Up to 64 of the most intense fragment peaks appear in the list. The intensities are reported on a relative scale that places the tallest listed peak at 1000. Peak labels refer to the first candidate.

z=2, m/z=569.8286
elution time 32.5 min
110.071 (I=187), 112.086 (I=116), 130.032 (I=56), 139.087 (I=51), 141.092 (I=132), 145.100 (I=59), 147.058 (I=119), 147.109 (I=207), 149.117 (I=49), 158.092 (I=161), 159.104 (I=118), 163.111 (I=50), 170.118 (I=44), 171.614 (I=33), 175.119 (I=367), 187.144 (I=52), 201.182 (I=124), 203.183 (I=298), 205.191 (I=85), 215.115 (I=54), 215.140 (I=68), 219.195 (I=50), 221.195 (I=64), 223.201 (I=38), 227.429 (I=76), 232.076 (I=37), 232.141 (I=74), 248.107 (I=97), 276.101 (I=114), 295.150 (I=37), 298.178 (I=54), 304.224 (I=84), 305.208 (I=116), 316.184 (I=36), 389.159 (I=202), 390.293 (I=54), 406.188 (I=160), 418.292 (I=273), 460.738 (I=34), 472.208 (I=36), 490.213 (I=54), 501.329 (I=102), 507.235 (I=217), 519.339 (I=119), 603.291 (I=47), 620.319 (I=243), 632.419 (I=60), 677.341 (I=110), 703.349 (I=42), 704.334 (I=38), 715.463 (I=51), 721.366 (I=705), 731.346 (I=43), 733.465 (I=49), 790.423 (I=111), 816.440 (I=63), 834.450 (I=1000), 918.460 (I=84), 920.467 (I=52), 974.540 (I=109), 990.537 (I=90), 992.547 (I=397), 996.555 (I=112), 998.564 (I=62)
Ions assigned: 112.086 R-NH3 immonium, 158.092 y1-NH3, 175.119 y1, 215.115 y2-NH3, 232.141 y2, 298.178 internal TLT-H2O, 316.184 internal TLT, 389.159 y3-NH3, 406.188 y3, 418.292 b1, 490.213 y4-NH3, 501.329 b2-H2O, 507.235 y4, 519.339 b2, 603.291 y5-NH3, 620.319 y5, 632.419 b3, 703.349 y6-H2O, 704.334 y6-NH3, 715.463 b4-H2O, 721.366 y6, 733.465 b4
Candidate peptides: {"(itraq8)-ITLTC(pam)GR": 0.90}
Modified residues: an iTRAQ 8-plex tag on the N-terminus and propionamide on C5
Molecular formula: C41[13C]7H87N14[15N]O14S
Share of listed intensity explained: 40%
Backbone bonds with an ion: 6 of 6
Protein match: Coatomer subunit delta (ARCN1, A0A452G5I4)
Position in protein: 281-287
Measured neutral mass: 1137.643 Da
Order not shown by the fragments: none

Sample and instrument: Organism: Capra hircus. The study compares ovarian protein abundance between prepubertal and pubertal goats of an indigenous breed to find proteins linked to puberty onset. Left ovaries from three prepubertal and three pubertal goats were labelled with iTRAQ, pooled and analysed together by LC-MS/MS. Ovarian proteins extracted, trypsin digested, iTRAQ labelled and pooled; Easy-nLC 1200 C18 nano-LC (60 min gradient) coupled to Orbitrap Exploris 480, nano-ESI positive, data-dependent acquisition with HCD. The sample: strain: Anhui white goat; material: ovary; itraq mix: prepubertal and pubertal ovaries. Digestion enzyme: trypsin.